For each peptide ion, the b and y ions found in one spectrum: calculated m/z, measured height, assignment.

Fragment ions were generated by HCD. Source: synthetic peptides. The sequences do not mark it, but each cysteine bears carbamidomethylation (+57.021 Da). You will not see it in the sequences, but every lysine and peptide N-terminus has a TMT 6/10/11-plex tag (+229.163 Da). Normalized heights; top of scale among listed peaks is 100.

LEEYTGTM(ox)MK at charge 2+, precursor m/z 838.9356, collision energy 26
343.254 100 b1
376.276 67 y1
472.297 100 b2
507.316 33 y2
601.339 100 b3
764.403 100 b4
812.421 33 y5
865.450 67 b5
913.468 67 y6
1023.520 33 b7
1076.532 33 y7
1205.574 33 y8
1334.617 33 y9

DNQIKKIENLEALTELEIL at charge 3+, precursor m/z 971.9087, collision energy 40
132.102 11 y1
245.186 23 y2
345.197 28 b1
459.240 4 b2
529.324 4 b5^2+
587.299 15 b3
700.383 9 b4
707.953 26 b6^2+
717.403 2 y6
764.495 19 b7^2+
829.016 28 b8^2+
886.038 49 b9^2+
942.580 30 b10^2+
1007.101 100 b11^2+
1042.620 74 b12^2+
1057.641 6 b5
1099.162 26 b13^2+
1149.685 13 b14^2+
1214.207 21 b15^2+
1270.749 2 b16^2+

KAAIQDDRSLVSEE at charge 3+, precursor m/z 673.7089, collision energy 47
148.060 36 y1
277.103 2 y2
294.218 53 b1^2+
329.736 61 b2^2+
364.135 4 y3
365.255 100 b3^2+
421.797 34 b4^2+
485.826 26 b5^2+
543.340 46 b6^2+
587.428 21 b1
600.853 35 b7^2+
658.465 12 b2
678.904 4 b8^2+
729.502 15 b3
778.962 2 b10^2+
819.421 19 y7
842.586 6 b4
934.448 18 y8
1049.475 2 y9
1085.672 3 b6
1177.533 1 y10
1200.699 4 b7

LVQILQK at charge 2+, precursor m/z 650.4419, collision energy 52
343.254 100 b1
376.276 23 y1
442.323 44 b2
504.334 10 y2
570.381 40 b3
617.418 7 y3
683.465 6 b4
730.502 2 y4
796.549 1 b5

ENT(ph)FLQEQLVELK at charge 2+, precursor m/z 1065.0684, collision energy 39
359.213 54 b1
376.276 100 y1
473.256 41 b2
489.360 68 y2
618.402 73 y3
717.471 34 y4
738.437 11 y10^2+
830.555 23 y5
914.422 12 b5
958.613 14 y6
1087.656 18 y7
1215.715 14 y8
1475.867 9 y10

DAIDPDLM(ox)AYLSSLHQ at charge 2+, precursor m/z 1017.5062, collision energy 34
147.076 14 y1
284.135 62 y2
345.197 32 b1
397.219 9 y3
416.234 25 b2
484.251 5 y4
529.318 20 b3
571.283 9 y5
644.345 100 b4
684.367 4 y6
741.398 2 b5
847.431 2 y7
856.425 26 b6
969.509 11 b7
1116.544 2 b8
1187.582 3 b9

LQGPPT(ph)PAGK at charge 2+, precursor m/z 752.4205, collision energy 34
343.254 40 b1
376.276 21 y1
433.297 21 y2
471.313 46 b2
488.757 4 y7^2+
504.334 6 y3
528.334 41 b3
601.387 100 y4
625.387 7 b4
976.507 3 y7

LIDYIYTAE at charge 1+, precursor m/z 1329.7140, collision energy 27
343.254 17 b1
456.338 24 b2
571.365 79 b3
734.429 69 b4
847.513 100 b5
1010.576 66 b6
1111.624 41 b7
1182.661 30 b8